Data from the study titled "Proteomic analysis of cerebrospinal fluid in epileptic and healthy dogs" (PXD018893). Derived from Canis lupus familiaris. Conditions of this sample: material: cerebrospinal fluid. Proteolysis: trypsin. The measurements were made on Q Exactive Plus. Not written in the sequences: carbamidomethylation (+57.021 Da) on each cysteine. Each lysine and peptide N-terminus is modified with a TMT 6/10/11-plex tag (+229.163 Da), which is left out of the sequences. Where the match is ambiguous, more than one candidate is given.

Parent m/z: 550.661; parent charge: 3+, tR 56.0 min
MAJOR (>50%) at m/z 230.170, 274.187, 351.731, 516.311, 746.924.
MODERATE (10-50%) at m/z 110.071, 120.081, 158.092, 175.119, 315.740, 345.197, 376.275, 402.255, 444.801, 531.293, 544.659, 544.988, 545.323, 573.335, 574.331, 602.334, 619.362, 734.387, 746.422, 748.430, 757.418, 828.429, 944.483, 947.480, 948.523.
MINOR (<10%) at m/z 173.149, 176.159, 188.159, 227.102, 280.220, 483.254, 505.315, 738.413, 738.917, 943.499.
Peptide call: KDTLDNEK - 0.99
Molecular formula: C63[13C]12H127N14[15N]3O23
Monoisotopic mass: 1648.9604 Da
Bonds covered: 6 of 7
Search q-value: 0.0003
Observed mass: 1648.961 Da
Residues whose order the peaks leave open: K1-D2
Interpreted peaks: cleaved tag = 230.170, b2^2+ = 351.731, y1 = 376.275, b3^2+ = 402.255, y2 = 505.315, b5^2+ = 516.311, precursor-18^3+ = 544.659, precursor-17^3+ = 544.988, precursor-17^3+ M+1 = 545.323, b6^2+ = 573.335, y3-17 = 602.334, y3 = 619.362, y4 = 734.387, y6 = 948.523